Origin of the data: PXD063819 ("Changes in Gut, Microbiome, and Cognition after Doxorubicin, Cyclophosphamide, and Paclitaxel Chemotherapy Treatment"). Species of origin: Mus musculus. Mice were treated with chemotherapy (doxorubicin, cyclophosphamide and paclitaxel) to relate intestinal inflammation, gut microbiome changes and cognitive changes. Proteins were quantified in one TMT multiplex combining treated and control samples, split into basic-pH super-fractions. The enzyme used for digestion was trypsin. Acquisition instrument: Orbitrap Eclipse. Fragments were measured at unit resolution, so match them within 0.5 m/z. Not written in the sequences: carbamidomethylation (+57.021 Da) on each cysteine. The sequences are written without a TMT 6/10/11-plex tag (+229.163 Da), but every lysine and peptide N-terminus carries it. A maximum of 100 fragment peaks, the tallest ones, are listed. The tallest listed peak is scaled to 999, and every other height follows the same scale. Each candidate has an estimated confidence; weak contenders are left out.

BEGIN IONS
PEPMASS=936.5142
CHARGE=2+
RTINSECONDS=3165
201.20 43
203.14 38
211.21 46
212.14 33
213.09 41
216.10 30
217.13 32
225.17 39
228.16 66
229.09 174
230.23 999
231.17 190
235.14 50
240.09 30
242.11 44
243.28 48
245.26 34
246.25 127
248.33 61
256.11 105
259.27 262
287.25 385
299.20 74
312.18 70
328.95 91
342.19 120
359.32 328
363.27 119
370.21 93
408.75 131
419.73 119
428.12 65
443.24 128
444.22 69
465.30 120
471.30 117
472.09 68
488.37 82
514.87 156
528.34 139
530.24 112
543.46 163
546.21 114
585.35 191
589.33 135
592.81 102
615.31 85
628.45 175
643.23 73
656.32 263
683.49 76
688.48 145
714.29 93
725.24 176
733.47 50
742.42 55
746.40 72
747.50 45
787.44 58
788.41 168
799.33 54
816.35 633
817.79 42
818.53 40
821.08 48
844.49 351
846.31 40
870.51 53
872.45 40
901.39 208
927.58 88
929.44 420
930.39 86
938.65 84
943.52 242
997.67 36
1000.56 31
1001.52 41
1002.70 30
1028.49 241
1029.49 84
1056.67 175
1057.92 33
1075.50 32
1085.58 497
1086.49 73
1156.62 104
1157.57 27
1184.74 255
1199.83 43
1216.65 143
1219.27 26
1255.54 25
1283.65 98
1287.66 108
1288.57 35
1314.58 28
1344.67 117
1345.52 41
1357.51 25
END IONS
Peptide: GPSGGACIVGVVTELAR [0.99]
Chemical formula: C77[13C]4H139N22[15N]O25S
Monoisotopic mass: 1871.0138 Da
Mass error: +0.0 ppm
Share of listed intensity explained: 57%
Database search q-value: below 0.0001
Source protein: E3 ubiquitin-protein ligase TRIM31 (Trim31, Q8R0K2)
Observed mass: 1871.014 Da
Labelled peaks: 228.16: y2-H2O, 229.09: y2-NH3, 246.25: y2, 259.27: a1, 287.25: b1, 342.19: y3-NH3, 359.32: y3, 443.24: a3, 471.30: b3, 488.37: y4, 528.34: b4, 585.35: b5, 589.33: y5, 628.45: a6, 656.32: b6, 688.48: y6, 787.44: y7, 788.41: a7, 816.35: b7, 844.49: y8, 927.58: p-H2O^2, 929.44: b8, 930.39: b8 isotope, 943.52: y9, 1000.56: a9, 1028.49: b9, 1029.49: b9 isotope, 1056.67: y10, 1085.58: b10, 1086.49: b10 isotope, 1156.62: a11, 1184.74: b11, 1216.65: y11, 1283.65: b12, 1287.66: y12, 1288.57: y12 isotope, 1344.67: y13, 1345.52: y13 isotope